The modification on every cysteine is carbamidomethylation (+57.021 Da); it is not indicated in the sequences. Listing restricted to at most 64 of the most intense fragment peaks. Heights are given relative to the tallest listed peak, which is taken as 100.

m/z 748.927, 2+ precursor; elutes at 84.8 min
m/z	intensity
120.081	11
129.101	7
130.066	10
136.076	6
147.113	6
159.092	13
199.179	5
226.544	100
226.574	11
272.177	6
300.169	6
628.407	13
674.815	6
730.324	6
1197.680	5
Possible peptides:
- WLLNDGAVPLTGIK - low, 60%
- something else - low, 40%
Assigned peaks:
147.113	y1 +K
628.407	y6
1197.680	y12
300.169	b2 +WL
129.101	y1-H2O
272.177	a2
159.092	imm. W

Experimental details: Species sampled: Fomitopsis pinicola. Digestion protease: trypsin. The data come from Orbitrap Exploris 480.